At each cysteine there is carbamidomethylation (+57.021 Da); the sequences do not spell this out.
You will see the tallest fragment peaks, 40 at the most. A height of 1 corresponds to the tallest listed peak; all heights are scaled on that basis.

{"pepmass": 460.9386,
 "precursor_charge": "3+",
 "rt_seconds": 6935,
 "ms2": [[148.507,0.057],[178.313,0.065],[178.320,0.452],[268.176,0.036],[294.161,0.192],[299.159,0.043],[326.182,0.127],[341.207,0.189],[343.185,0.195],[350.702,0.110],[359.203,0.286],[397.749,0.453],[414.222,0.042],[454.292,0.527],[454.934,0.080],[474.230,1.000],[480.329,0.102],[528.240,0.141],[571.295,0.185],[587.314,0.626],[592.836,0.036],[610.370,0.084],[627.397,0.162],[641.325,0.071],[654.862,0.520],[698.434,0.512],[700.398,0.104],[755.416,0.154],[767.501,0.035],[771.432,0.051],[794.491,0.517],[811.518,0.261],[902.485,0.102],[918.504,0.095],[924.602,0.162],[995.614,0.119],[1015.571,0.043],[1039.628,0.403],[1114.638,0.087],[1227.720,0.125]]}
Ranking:
1) HLVIFALLDSPR (0.99)
Modifications: none | Molecular formula: C65H105N17O16 | Monoisotopic mass: 1379.7925 Da | Error: +1.0 ppm | Explained intensity: 80% | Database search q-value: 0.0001 | Measured neutral mass: 1379.794 Da
Identified fragments: 474.230 [y4], 587.314 [y5], 454.292 [b8 2+], 794.491 [b7], 698.434 [c6], 397.749 [b7 2+], 1039.628 [c9], 359.203 [y3], 811.518 [c7], 343.185 [z3], 294.161 [y5 2+], 341.207 [b6 2+], 571.295 [z5], 924.602 [c8], 627.397 [c5], 755.416 [z7], 1227.720 [z11], 350.702 [y6 2+], 700.398 [y6], 902.485 [z8], 480.329 [c4], 918.504 [y8], 1114.638 [z10], 610.370 [b5], 454.934 [prec-H2O 3+], 771.432 [y7], 1015.571 [z9], 268.176 [c2]

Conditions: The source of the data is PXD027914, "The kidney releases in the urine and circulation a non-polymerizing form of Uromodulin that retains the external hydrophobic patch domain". Conditions of this sample: organism: Homo sapiens; method: Orbitrap Fusion Lumos, trypsin digest, EThcD. The peptides result from digestion with trypsin. MS/MS fragmentation: EThcD.